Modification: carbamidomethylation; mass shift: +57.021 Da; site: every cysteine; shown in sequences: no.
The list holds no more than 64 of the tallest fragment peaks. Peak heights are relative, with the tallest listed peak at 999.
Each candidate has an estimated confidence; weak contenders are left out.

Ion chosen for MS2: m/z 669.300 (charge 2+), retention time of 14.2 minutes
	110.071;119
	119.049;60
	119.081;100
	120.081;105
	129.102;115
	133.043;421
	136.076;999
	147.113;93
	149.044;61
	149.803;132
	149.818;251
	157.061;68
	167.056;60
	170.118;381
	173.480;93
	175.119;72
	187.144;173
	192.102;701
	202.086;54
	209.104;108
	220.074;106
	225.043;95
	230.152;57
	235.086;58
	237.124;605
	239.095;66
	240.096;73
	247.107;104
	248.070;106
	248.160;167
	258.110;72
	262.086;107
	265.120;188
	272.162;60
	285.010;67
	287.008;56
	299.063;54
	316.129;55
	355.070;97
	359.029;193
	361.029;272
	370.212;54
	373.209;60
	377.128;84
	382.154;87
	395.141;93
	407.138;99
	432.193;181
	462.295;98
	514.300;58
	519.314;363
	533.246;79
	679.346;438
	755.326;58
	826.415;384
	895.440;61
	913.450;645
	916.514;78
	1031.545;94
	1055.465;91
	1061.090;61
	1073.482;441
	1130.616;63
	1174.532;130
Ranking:
1. YTCSFCGK[hydroxyisobutyryl]TK (0.90)
Mods: hydroxyisobutyrylation on K8 | Formula: C57H88N14O19S2 | Calculated monoisotopic mass: 1336.5792 Da | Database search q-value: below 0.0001 | Observed mass: 1336.585 Da | Residues the ladder does not order: none
Interpreted peaks: 120.081 F immonium, 129.102 y1-18, 133.043 C(cam) immonium, 136.076 Y immonium, 147.113 y1, 220.074 internal-CS-28, 230.152 y2-18, 237.124 a2, 247.107 b2-18, 248.070 internal-CS, 248.160 y2, 262.086 internal-TC, 265.120 b2, 272.162 internal-GK[hydroxyisobutyryl], 373.209 internal-GK[hydroxyisobutyryl]T, 377.128 internal-CSF-18, 395.141 internal-CSF, 407.138 b3-18, 432.193 internal-CGK[hydroxyisobutyryl], 462.295 y3, 519.314 y4, 679.346 y5, 826.415 y6, 895.440 y7-18, 913.450 y7, 1055.465 y8-18, 1073.482 y8, 1174.532 y9

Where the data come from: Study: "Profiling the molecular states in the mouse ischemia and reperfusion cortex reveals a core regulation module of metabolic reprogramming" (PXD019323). Derived from Mus musculus. Brain tissue lysed in 8 M urea, reduced, alkylated, trypsin digested; lactylpeptides enriched with pan anti-lactyllysine antibody beads; nanoLC (EASY-nLC 1000, 15 cm C18) on Q Exactive Plus, DDA top 12. Proteins were proteolysed with trypsin. Instrument used: Q Exactive Plus. Fragmentation used: HCD.